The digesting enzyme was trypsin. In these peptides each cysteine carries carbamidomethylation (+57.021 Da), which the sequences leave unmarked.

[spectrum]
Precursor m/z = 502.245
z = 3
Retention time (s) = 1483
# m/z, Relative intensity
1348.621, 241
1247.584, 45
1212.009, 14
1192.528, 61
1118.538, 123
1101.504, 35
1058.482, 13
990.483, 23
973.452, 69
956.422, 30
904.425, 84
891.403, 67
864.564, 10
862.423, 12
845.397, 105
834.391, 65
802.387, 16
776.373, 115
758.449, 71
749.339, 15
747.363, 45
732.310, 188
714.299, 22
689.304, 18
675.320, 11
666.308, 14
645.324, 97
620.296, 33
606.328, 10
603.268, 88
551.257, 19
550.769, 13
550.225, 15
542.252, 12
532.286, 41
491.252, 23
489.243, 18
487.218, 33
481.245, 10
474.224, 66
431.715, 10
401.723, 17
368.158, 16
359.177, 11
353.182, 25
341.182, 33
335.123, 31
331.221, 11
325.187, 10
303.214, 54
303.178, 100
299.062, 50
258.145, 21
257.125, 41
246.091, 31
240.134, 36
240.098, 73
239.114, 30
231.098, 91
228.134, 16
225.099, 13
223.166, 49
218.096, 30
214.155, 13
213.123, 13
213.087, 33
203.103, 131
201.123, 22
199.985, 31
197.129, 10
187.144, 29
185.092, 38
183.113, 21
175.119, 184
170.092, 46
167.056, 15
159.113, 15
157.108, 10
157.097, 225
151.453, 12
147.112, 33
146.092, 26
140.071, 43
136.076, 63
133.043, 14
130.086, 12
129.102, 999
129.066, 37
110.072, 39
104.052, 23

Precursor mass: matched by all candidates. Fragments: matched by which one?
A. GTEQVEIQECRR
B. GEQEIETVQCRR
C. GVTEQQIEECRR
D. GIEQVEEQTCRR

C, that is, GVTEQQIEECRR. Per candidate, the matched b and y ions number 5 for A, 3 for B, 13 for C and 3 for D.

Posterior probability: 99%
Matched peaks: y1 at 175.119; y2 at 331.221; y3 at 491.252; y4 at 620.296; y5 at 749.339; y6 at 862.423; y6(2+) at 431.715; y7 at 990.483; y8 at 1118.538; y9 at 1247.584; y10 at 1348.621; b2 at 157.097; b3 at 258.145; y1-H2O at 157.108; y3-NH3 at 474.224; y4-NH3 at 603.268; y5-NH3 at 732.310; y6-NH3 at 845.397; y7-NH3 at 973.452; y8-H2O(2+) at 550.769; y8-NH3(2+) at 551.257; y10-NH3(2+) at 666.308; b3-H2O at 240.134; a2 at 129.102; internal VT-H2O at 183.113; internal VT at 201.123; internal TE-CO at 203.103; internal TE-H2O at 213.087; internal TE at 231.098; internal QQ at 257.125; internal TEQQ at 487.218; Imm-C(cam) at 133.043
Probable second peptide in the scan: VGAMGVQGER (2+), giving b3 at 228.134; b4 at 359.177; y4 at 489.243; y7 at 776.373